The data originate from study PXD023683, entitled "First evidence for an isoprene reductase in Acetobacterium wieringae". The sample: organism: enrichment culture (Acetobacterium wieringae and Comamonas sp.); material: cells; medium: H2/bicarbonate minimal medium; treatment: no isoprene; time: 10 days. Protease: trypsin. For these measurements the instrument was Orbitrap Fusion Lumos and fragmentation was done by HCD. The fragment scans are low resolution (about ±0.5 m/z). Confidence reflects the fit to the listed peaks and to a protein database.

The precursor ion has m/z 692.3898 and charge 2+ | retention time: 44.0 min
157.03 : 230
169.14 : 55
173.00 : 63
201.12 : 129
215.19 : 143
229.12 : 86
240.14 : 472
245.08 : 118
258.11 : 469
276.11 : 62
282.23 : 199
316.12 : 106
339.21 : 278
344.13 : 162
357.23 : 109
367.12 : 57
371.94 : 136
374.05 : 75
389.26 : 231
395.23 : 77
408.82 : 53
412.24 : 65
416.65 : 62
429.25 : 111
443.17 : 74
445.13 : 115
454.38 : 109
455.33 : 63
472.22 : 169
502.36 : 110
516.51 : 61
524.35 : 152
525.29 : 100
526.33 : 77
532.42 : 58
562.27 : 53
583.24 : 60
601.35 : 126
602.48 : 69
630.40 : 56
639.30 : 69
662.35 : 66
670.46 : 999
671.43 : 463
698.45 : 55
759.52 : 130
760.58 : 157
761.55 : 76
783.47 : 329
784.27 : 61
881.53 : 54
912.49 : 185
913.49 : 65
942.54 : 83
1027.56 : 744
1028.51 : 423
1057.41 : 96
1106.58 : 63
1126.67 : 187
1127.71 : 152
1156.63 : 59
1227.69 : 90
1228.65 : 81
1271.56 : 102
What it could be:
  [Carbamyl]-LTVDEIPAILEK (highly likely, 85%)
Modified residues: carbamylation on the N-terminus; Calculated monoisotopic mass: 1382.7657 Da; Intensity explained: 62%; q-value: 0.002; Neutral mass: 1382.765 Da
Interpreted peaks:
276.11 y2
389.26 y3
502.36 y4
670.46 y6
783.47 y7
912.49 y8
1027.56 y9
1126.67 y10
1227.69 y11
157.03 b1
258.11 b2
357.23 b3
472.22 b4
601.35 b5
240.14 b2-H2O
339.21 b3-H2O
583.24 b5-H2O
671.43 y6 13C
913.49 y8 13C
1028.51 y9 13C
1127.71 y10 13C
1228.65 y11 13C